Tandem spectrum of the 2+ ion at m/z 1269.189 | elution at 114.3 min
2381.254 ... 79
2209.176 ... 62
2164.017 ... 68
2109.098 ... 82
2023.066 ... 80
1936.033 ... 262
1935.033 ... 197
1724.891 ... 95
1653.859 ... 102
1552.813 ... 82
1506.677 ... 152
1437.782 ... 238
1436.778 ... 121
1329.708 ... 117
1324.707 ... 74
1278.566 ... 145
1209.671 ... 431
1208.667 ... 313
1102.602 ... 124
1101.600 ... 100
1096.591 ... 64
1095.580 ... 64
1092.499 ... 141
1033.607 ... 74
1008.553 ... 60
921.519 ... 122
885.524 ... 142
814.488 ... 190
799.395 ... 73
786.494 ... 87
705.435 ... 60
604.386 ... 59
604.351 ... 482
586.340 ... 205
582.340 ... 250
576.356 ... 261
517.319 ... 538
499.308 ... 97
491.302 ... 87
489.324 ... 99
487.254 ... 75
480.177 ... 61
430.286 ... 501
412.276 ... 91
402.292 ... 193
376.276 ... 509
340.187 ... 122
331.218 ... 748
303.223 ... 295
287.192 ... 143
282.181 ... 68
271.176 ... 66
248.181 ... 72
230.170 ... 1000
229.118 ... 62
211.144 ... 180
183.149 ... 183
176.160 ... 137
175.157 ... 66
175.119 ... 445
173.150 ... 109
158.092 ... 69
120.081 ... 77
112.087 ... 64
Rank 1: (tmt)-TVSSPLATDLDLSSPLEFFLR
Estimated probability: 99%
Modifications: a TMT 6/10/11-plex tag on the N-terminus | Formula: C113[13C]4H186N25[15N]O36 | Monoisotopic mass: 2536.3628 Da | Matched intensity: 71% | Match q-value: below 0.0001 | Residues the ladder does not order: P5-L6, T8-D9, L10-D11, P15-E17, F18-L20
What each peak is: 230.170 intact tag, 331.218 b1, 517.319 b3, 430.286 b2, 604.351 b4, 175.119 y1, 1209.671 y10 isotope, 1208.667 y10, 303.223 a1, 576.356 a4, 582.340 y4, 586.340 b4-H2O, 402.292 a2, 814.488 b6, 183.149 internal-PL-CO, 211.144 internal-PL, 885.524 b7, 1102.602 b9 isotope, 340.187 internal-PLE, 921.519 y7, 1436.778 y12, 1329.708 b11, 1101.600 b9, 489.324 a3, 499.308 b3-H2O, 412.276 b2-H2O, 786.494 a6, 120.081 immonium F, 487.254 internal-PLEF, 158.092 y1-NH3, 282.181 internal-PLA, 271.176 y2-NH3, 112.087 immonium R-NH3, 1095.580 y9, 1096.591 y9 isotope, 229.118 internal-DL, 1008.553 y8

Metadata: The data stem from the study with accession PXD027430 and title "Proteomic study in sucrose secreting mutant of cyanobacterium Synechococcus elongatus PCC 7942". The sample is from Synechococcus elongatus PCC 7942 = FACHB-805. Digest: trypsin. Source instrument: Q Exactive HF.